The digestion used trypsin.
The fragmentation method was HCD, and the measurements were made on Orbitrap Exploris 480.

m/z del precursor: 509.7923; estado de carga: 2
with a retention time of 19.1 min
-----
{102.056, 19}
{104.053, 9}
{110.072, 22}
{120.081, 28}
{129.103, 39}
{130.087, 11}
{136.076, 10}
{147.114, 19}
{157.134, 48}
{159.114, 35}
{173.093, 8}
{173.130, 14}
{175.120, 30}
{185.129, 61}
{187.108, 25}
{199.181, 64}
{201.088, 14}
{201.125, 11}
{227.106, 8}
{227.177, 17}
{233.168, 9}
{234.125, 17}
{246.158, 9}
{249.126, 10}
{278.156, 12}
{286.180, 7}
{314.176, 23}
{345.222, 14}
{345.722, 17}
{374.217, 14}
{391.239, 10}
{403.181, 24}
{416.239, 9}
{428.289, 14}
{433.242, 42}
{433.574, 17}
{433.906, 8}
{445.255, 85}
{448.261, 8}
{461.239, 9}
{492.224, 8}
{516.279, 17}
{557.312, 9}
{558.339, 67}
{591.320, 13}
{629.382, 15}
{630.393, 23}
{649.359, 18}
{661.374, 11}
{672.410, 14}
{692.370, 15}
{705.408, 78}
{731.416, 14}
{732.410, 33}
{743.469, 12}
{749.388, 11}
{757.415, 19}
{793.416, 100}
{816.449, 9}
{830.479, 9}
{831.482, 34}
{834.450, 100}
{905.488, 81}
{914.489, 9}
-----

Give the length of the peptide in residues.
Length: 9 residues.

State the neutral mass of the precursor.
Using (m/z − 1.00728) × 2, the mass is 1017.570 Da.

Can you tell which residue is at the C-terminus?
It is arginine (R).

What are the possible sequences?
IAEFIAQAR (almost certain)

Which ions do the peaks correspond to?
102.056	imm. E
120.081	imm. F
157.134	a2
173.093	internal AE-CO
175.120	y1
185.129	b2
201.088	internal AE
246.158	y2
286.180	a3
314.176	b3
374.217	y3
445.255	y4
461.239	b4
558.339	y5
705.408	y6
816.449	y7-H2O
834.450	y7
905.488	y8
Probable co-eluting peptide: IITTEAIMK (2+, m/z 510.30): y1 147.114, b2 227.177, y2 278.156, y3 391.239, y5 591.320, y6 692.370, y7 793.416